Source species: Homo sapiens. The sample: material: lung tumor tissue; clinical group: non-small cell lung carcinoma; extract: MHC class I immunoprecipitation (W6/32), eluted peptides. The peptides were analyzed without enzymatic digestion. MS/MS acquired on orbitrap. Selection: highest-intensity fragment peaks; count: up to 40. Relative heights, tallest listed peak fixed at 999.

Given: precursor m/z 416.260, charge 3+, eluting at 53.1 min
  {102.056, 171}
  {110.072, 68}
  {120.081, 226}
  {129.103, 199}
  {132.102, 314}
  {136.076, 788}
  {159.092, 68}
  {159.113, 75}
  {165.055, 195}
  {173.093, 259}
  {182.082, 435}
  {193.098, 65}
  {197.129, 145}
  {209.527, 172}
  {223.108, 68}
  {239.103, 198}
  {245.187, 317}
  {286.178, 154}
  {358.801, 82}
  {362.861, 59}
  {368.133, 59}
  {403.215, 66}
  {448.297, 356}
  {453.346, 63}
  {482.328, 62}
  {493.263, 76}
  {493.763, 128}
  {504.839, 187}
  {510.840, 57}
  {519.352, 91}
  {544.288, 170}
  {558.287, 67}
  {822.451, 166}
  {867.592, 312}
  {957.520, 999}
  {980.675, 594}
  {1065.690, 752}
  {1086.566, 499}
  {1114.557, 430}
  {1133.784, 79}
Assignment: KRLERVIIGY (0.90)
Modified residues: none; Elemental formula: C57H99N17O14; Bonds covered: 3 of 9; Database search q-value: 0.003; Species: Homo sapiens; Precursor neutral mass: 1245.758 Da; Order not fixed by the main ion series: K1-I7
Ion assignments:
  {102.056, 171} (imm. E)
  {110.072, 68} (unassigned)
  {120.081, 226} (unassigned)
  {129.103, 199} (unassigned)
  {132.102, 314} (unassigned)
  {136.076, 788} (imm. Y)
  {159.092, 68} (unassigned)
  {159.113, 75} (unassigned)
  {165.055, 195} (unassigned)
  {173.093, 259} (unassigned)
  {182.082, 435} (y1+)
  {193.098, 65} (unassigned)
  {197.129, 145} (unassigned)
  {209.527, 172} (unassigned)
  {223.108, 68} (unassigned)
  {239.103, 198} (y2+)
  {245.187, 317} (unassigned)
  {286.178, 154} (unassigned)
  {358.801, 82} (unassigned)
  {362.861, 59} (unassigned)
  {368.133, 59} (unassigned)
  {403.215, 66} (unassigned)
  {448.297, 356} (b7++)
  {453.346, 63} (unassigned)
  {482.328, 62} (unassigned)
  {493.263, 76} (unassigned)
  {493.763, 128} (unassigned)
  {504.839, 187} (b8++)
  {510.840, 57} (unassigned)
  {519.352, 91} (unassigned)
  {544.288, 170} (unassigned)
  {558.287, 67} (unassigned)
  {822.451, 166} (unassigned)
  {867.592, 312} (unassigned)
  {957.520, 999} (unassigned)
  {980.675, 594} (unassigned)
  {1065.690, 752} (b9+)
  {1086.566, 499} (unassigned)
  {1114.557, 430} (unassigned)
  {1133.784, 79} (unassigned)